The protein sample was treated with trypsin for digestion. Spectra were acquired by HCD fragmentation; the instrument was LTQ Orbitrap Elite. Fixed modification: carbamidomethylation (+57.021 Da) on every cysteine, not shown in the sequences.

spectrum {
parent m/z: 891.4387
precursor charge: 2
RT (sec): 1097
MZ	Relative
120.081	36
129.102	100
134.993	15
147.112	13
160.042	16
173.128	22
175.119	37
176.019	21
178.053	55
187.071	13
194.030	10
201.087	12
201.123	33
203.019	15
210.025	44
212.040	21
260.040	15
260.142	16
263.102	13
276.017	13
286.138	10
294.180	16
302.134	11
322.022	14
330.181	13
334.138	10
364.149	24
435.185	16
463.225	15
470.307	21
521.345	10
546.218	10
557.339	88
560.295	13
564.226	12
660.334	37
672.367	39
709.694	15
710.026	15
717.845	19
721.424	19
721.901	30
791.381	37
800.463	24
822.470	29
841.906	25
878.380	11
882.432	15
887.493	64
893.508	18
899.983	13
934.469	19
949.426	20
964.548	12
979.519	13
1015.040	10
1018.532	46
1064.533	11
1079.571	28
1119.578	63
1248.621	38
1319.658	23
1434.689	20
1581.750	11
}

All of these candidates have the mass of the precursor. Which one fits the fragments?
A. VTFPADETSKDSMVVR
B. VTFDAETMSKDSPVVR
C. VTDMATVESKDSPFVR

It is B, VTFDAETMSKDSPVVR. How many b and y ions match? 7 for A, 18 for B and 6 for C.

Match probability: 0.99
Ions assigned: {"immonium F": 120.081, "a2": 173.128, "y1": 175.119, "internal-DA": 187.071, "internal-AE": 201.087, "b2": 201.123, "internal-FD": 263.102, "internal-AET": 302.134, "b3-H2O": 330.181, "internal-FDA": 334.138, "internal-TFD": 364.149, "internal-TFDA": 435.185, "y4": 470.307, "y5": 557.339, "y10++": 560.295, "y12++": 660.334, "y6": 672.367, "y13++": 717.845, "y14++": 791.381, "y7": 800.463, "y15++": 841.906, "prec-H2O++": 882.432, "y8": 887.493, "y9": 1018.532, "y10": 1119.578, "y11": 1248.621, "y12": 1319.658, "y13": 1434.689, "y14": 1581.750}